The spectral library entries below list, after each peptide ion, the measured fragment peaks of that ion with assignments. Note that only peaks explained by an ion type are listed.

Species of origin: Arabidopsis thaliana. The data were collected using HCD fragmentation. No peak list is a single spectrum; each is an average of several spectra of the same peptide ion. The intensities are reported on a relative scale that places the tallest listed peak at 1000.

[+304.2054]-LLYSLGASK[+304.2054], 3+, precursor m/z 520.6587
(136.075,942) [imm Y]
(171.112,38) [internal-LG]
(173.128,147) [internal-SL-CO]
(201.122,43) [internal-SL]
(258.146,42) [internal-SLG]
(305.209,180) [whole tag]
(390.298,110) [a1]
(418.292,1000) [b1]
(451.315,362) [y1]
(452.312,51) [y1 isotope]
(503.382,88) [a2]
(531.377,625) [b2]
(538.345,148) [y2]
(609.387,39) [y3]
(666.397,103) [y4]
(694.441,138) [b3]
(763.460,190) [b4-H2O]
(781.468,76) [b4]
Confidence: 99%

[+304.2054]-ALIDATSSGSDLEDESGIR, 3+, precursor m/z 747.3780
(175.119,416) [y1]
(376.245,731) [b1]
(432.253,243) [y4]
(489.330,1000) [b2]
(561.297,462) [y5]
(602.412,238) [b3]
(676.321,217) [y6]
(717.442,803) [b4]
(788.473,215) [b5]
(805.368,273) [y7]
(918.452,286) [y8]
Confidence: 99%

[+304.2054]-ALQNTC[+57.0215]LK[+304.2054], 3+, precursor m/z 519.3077
(101.071,65) [imm Q]
(133.043,107) [imm C(cam)]
(188.101,13) [internal-NT-CO]
(198.086,38) [internal-NT-H2O]
(216.097,42) [internal-NT]
(242.150,35) [internal-LQ]
(262.086,21) [internal-TC[+57.0215]]
(305.208,91) [whole tag]
(348.252,59) [a1]
(376.246,1000) [b1]
(451.314,341) [y1]
(461.334,100) [a2]
(489.329,358) [b2]
(564.398,129) [y2]
(589.391,29) [a3]
(617.388,177) [b3]
(724.430,47) [y3]
(731.430,82) [b4]
Confidence: 99%